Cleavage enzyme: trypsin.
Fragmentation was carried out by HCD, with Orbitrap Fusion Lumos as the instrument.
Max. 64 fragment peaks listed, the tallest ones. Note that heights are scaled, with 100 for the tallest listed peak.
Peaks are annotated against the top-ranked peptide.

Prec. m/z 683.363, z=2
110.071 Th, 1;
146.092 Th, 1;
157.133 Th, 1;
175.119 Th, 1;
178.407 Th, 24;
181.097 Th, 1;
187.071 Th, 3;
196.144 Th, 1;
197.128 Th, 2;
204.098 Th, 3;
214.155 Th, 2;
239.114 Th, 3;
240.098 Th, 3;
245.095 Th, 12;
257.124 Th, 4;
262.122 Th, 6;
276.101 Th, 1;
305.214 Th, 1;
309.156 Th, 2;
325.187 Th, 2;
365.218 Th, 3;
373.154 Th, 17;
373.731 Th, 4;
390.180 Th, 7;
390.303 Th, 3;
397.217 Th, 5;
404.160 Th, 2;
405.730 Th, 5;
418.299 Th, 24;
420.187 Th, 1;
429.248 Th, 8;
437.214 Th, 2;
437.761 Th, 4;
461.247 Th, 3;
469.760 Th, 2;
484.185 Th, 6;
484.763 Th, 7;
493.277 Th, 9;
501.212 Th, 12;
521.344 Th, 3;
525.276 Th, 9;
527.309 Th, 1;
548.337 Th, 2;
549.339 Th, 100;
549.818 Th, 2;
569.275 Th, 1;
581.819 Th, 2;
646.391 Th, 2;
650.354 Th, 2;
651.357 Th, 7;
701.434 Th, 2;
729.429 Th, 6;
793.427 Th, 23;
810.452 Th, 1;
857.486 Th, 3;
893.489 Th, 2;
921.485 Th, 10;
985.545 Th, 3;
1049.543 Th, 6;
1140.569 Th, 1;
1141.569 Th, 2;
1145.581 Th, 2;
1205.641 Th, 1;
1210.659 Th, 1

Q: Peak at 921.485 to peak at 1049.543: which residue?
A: Spacing 128.058 -> glutamine (Q), residue mass 128.059.

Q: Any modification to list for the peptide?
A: Yes. Modification list: a TMTpro tag on the N-terminus and oxidation on M4.

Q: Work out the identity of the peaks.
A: 204.098: y2 +AN | 418.299: b1 +[TMTpro]-L | 549.339: b2 +M | 646.391: b3 +P | 793.427: b4 +M[Oxidation] | 921.485: b5 +Q | 1049.543: b6 +Q | 187.071: y2-NH3 | 729.429: b4-CH4SO | 857.486: b5-CH4SO | 985.545: b6-CH4SO | 390.303: a1 | 521.344: a2 | 893.489: a5 | 245.095: int PM[Oxidation] | 257.124: int QQ | 276.101: int M[Oxidation]Q | 373.154: int PM[Oxidation]Q | 404.160: int M[Oxidation]QQ | 501.212: int PM[Oxidation]QQ | 305.214: whole tag

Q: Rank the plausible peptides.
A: [TMTpro]-LMPM[Oxidation]QQIAN (99%)

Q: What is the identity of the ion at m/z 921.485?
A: That's b5 at m/z 921.485, in other words the first 5 residues (LMPMQ), charge 1+.

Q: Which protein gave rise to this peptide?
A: Succinyl-CoA:3-ketoacid coenzyme A transferase 1, mitochondrial (OXCT1, P55809), residues 512 to 520.

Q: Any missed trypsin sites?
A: None present.